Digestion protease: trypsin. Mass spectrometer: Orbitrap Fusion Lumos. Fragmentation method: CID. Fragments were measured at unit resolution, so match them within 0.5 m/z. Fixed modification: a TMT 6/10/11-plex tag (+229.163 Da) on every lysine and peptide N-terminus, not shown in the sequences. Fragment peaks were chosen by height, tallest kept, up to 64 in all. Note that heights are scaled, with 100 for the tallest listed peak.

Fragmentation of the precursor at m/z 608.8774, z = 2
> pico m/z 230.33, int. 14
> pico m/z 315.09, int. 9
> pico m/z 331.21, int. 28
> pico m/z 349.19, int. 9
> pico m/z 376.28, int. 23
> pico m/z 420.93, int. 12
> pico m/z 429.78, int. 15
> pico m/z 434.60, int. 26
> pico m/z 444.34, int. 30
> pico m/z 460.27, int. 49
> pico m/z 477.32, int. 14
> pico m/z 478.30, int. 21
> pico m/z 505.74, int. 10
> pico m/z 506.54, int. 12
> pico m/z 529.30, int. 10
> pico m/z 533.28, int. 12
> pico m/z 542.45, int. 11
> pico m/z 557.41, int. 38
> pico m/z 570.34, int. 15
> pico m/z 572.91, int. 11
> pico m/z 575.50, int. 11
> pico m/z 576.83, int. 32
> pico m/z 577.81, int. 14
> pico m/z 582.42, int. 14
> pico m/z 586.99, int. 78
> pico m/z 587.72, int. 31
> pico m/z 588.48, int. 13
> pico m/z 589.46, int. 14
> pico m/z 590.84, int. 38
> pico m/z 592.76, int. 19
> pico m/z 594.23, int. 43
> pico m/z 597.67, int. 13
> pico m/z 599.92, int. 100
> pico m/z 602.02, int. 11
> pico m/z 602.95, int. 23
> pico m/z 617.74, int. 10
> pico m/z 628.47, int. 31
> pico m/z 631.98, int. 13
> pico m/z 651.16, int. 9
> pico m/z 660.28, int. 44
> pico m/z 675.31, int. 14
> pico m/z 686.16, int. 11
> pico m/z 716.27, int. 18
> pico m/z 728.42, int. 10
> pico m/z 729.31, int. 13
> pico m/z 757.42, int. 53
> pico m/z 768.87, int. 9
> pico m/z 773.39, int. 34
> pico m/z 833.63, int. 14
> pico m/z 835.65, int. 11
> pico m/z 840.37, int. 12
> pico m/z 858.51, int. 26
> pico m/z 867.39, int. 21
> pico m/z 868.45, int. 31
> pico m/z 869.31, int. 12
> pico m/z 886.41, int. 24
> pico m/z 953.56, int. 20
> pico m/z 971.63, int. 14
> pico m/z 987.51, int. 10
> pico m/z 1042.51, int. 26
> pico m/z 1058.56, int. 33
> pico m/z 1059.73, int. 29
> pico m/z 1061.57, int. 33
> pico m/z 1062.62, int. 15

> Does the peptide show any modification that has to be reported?
None to report.

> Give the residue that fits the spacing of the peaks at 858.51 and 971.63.
The step is 113.12; leucine or isoleucine (L/I) has residue mass 113.08 and matches it.

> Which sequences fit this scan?
1. TLLAETLAR - 0.99

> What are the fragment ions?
{"y4": 460.27, "y5": 589.46, "y6": 660.28, "y7": 773.39, "y8": 886.41, "b1": 331.21, "b2": 444.34, "b3": 557.41, "b4": 628.47, "b5": 757.42, "b6": 858.51, "b7": 971.63, "b7-H2O": 953.56, "a3": 529.30, "parent-H2O²⁺": 599.92}

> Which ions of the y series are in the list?
y4, y5, y6, y7 and y8.

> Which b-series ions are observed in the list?
b1, b2, b3, b4, b5, b6 and b7.